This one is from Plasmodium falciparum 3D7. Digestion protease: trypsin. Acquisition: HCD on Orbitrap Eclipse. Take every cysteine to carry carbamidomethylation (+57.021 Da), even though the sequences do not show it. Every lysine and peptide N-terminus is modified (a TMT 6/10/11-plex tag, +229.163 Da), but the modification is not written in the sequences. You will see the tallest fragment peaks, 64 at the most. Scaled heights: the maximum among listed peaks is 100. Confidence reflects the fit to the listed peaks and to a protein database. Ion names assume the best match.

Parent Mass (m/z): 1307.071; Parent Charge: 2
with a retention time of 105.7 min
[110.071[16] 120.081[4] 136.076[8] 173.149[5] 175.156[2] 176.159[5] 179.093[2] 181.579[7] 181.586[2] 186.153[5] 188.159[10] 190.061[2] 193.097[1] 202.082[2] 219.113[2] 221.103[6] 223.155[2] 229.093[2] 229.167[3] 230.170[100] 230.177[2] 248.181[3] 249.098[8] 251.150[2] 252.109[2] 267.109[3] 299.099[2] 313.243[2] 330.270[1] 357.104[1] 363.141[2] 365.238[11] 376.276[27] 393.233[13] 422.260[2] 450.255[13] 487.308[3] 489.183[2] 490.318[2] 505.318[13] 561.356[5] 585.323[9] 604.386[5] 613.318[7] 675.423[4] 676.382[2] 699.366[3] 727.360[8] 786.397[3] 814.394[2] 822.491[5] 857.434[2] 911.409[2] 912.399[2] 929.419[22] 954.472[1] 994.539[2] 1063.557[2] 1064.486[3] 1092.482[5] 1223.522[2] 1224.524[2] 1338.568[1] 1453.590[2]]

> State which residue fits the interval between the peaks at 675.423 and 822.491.
Between the peaks lies a gap of 147.068, matching phenylalanine (F), for which the residue mass is 147.068.

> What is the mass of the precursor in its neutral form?
The m/z less the proton mass (1.00728), all multiplied by 2, is 2612.127 Da.

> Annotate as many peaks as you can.
120.081 Imm-F; 136.076 Imm-Y; 202.082 internal NS; 219.113 internal FA; 230.170 tag ion; 365.238 a1; 376.276 y1; 393.233 b1; 422.260 a2; 450.255 b2; 487.308 y2-H2O; 505.318 y2; 585.323 a3; 604.386 y3; 613.318 b3; 675.423 y4; 699.366 a4; 727.360 b4; 786.397 a5; 814.394 b5; 822.491 y5; 911.409 b6-H2O; 912.399 b6-NH3; 929.419 b6; 994.539 y7; 1063.557 y8-H3PO4; 1064.486 a7; 1092.482 b7; 1223.522 b8; 1224.524 b8 isotope

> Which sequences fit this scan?
YGYNSDYMNDS[Phospho]GDFAVEK
How sure: high, 99%
Close rivals: nothing close

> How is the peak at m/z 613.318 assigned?
That's b3 at m/z 613.318, in other words the first 3 residues (YGY), charge 1+.